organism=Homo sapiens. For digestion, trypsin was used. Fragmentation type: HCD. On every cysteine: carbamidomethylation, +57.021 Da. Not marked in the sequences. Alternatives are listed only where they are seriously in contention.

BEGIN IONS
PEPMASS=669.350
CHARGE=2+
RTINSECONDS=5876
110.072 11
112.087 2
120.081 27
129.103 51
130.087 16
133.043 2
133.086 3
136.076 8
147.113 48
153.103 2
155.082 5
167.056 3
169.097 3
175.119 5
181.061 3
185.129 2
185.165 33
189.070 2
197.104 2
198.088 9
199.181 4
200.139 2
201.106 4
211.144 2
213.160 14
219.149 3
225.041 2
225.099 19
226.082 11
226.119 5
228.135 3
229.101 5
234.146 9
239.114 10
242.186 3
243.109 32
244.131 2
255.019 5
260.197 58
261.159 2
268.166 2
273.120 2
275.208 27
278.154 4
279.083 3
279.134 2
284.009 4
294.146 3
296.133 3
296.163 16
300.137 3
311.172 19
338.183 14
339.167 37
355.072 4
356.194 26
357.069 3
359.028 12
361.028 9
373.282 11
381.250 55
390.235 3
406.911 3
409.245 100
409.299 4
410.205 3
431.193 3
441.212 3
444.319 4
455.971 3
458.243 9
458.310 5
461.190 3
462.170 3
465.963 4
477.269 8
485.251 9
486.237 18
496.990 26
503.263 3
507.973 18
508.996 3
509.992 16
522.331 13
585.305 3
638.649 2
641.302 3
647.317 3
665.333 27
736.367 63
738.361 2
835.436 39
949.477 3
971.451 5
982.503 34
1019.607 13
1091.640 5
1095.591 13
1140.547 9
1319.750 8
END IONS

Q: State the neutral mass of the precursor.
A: Applying (m/z − 1.00728) × 2 yields 1336.685 Da.

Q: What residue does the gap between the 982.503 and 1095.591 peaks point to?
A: Gap: 113.088 | Match: leucine or isoleucine (L/I) | Residue mass: 113.084

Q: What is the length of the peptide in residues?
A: Residues: 12.

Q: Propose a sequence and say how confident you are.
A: QNLFVAGMSDKK
Estimated probability: 0.99

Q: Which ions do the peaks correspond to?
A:
| m/z | ion |
|---|---|
| 120.08 | imm(F) |
| 129.10 | y1-H2O |
| 130.09 | y1-NH3 |
| 147.11 | y1 |
| 189.07 | int GM |
| 200.14 | int NL-CO |
| 225.10 | b2-H2O |
| 226.08 | b2-NH3 |
| 228.14 | int NL |
| 243.11 | b2 |
| 244.13 | int DK |
| 261.16 | int LF |
| 275.21 | y2 |
| 338.18 | b3-H2O |
| 339.17 | b3-NH3 |
| 356.19 | b3 |
| 390.24 | y3 |
| 477.27 | y4 |
| 485.25 | b4-H2O |
| 486.24 | b4-NH3 |
| 503.26 | b4 |
| 585.31 | b5-NH3 |
| 647.32 | y6-H2O |
| 665.33 | y6 |
| 736.37 | y7 |
| 835.44 | y8 |
| 982.50 | y9 |
| 1095.59 | y10 |